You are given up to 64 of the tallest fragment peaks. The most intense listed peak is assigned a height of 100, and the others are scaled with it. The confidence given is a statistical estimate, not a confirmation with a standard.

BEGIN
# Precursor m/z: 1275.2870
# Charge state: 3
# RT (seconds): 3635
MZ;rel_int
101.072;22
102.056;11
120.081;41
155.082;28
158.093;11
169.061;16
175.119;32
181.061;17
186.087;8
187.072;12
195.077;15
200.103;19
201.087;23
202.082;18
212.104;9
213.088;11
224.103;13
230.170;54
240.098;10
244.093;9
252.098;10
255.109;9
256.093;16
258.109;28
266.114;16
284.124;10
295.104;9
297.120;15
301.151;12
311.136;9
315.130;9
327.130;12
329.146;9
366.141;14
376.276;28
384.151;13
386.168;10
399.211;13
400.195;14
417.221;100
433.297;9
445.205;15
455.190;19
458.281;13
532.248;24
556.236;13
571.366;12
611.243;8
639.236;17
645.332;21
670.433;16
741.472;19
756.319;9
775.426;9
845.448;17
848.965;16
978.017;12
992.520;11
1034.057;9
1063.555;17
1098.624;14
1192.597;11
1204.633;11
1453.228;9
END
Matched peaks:
175.119: y1+ +R
417.221: y3+ +QN
532.248: y4+ +D
645.332: y5+ +I
845.448: y7+ +TV
992.520: y8+ +F
1063.555: y9+ +A
1192.597: y10+ +E
775.426: y11++ +K[TMT6plex]
848.965: y12++ +F
1034.057: y15++ +IQE
200.103: b3+ +AGA
329.146: b4+ +E
386.168: b5+ +G
158.093: y1-NH3+
399.211: y3-H2O+
400.195: y3-NH3+
311.136: b4-H2O+
455.190: b6-H2O+
756.319: b9-NH3+
101.072: a2+
301.151: a4+
169.061: internal EG-H2O
187.072: internal EG
201.087: internal AE
202.082: internal SN
240.098: internal QE-H2O
244.093: internal DQ
258.109: internal QE
315.130: internal GAEG
102.056: imm(E)
120.081: imm(F)
230.170: cleaved tag
Peptide: AGAEGSSNVFSMFDQTQIQEFK[TMT6plex]EAFTVIDQNR
How sure: 90%
Mods: a TMT 6/10/11-plex tag on K22
Molecular formula: C164[13C]4H256N43[15N]O56S
Theoretical neutral mass: 3822.8362 Da
Error: +0.8 ppm
Cleavages seen: 14 of 31
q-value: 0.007
Source protein: Myosin regulatory light chain 11 (Myl11, P97457)
Organism: Mus musculus
Measured neutral mass: 3822.839 Da
Order taken from the database: A1-A3, S6-Q17, I18-E20, T26-V27, Q30-N31

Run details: Source organism: Mus musculus. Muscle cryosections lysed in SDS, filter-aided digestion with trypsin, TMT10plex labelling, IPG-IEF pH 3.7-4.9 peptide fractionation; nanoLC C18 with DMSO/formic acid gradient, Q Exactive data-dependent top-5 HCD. Experimental condition: strain: C57BL/6 background; material: tibialis anterior muscle; health: mixed: healthy and Duchenne muscular dystrophy models; time: 16 weeks of age; multiplexed genotypes: wild type, mdx, mdx52 (3 mice each); fraction: IEF fraction 23. The digesting enzyme was trypsin. Fragmentation: HCD; instrument: Q Exactive.